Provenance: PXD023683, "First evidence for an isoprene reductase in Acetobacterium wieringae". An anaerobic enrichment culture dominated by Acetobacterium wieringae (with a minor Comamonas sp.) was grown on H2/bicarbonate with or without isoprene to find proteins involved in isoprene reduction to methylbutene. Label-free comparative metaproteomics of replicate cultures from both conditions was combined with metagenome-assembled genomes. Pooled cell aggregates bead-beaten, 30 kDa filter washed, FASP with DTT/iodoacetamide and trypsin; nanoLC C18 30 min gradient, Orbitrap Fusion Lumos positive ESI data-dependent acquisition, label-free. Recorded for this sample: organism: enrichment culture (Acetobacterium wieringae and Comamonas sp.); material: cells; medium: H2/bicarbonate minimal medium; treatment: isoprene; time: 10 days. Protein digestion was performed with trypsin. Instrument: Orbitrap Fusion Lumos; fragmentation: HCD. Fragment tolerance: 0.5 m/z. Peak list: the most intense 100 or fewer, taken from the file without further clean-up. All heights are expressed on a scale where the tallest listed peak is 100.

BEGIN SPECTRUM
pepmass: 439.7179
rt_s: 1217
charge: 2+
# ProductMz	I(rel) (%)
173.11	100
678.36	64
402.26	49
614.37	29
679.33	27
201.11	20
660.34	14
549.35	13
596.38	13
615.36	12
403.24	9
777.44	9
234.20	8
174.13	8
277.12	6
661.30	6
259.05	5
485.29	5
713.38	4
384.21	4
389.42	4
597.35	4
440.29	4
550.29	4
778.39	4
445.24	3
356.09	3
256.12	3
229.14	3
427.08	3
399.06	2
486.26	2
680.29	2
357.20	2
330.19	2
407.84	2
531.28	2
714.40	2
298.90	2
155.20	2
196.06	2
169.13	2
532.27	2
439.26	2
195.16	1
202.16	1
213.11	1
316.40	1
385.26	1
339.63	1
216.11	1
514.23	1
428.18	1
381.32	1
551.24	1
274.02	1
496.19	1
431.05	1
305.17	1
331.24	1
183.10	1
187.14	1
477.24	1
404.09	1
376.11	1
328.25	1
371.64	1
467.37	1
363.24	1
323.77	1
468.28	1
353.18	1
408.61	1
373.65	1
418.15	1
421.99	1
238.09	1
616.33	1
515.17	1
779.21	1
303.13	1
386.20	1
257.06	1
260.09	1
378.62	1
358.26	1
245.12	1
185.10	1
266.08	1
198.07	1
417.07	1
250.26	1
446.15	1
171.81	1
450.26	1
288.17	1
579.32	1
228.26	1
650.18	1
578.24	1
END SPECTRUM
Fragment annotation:
234.20,y2 +SK
402.26,y4 +PA
549.35,y5 +M(+15.99)
678.36,y6 +E
777.44,y7 +V
389.42,y7(2+)
201.11,b2 +TV
330.19,b3 +E
384.21,y4-18
660.34,y6-18
173.11,a2
385.26,y4-18+i
403.24,y4+i
550.29,y5+i
679.33,y6+i
778.39,y7+i
ID: TVEM(+15.99)PASK, confident
Modified residues: oxidation on M4; Mass error: -0.3 ppm; Residues the ladder does not order: P5-A6, S7-K8